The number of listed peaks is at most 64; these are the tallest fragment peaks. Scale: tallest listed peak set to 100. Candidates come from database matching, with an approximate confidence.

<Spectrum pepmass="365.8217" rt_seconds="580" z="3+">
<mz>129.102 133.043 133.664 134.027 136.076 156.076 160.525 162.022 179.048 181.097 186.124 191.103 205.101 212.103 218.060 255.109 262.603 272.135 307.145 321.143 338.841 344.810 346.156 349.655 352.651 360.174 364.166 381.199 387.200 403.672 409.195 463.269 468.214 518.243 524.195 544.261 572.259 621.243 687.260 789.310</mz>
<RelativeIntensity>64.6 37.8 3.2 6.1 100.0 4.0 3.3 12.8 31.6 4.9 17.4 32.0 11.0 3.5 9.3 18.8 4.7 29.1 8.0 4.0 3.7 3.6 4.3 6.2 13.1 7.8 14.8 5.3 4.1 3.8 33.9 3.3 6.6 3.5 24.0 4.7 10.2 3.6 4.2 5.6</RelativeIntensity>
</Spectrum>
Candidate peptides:
1) DRHYC(+57.02)GKC(+57.02) (prob. 99%)
Modifications: carbamidomethylation on C5 and carbamidomethylation on C8
Calculated monoisotopic mass: 1094.4386 Da
Precursor mass error: +4.3 ppm
Explained intensity: 65%
Cleavage: one end was not made by the enzyme
Labelled peaks:
C(cam) immonium	133.043
Y immonium	136.076
y1	179.048
int GK	186.124
b3²⁺	205.101
int C(+57.02)G	218.060
b2-NH3	255.109
y4²⁺	262.603
b2	272.135
y2	307.145
y3-H2O	346.156
y3	364.166
a3	381.199
b3	409.195
y4	524.195
a4	544.261
b4	572.259
y5	687.260
b6	789.310

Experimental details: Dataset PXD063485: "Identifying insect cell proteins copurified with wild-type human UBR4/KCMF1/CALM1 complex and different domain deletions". The sample analysed here came from Trichoplusia ni. The proteins were cleaved with Asp-N. Fragmentation was carried out by HCD, with Orbitrap Exploris 480 as the instrument.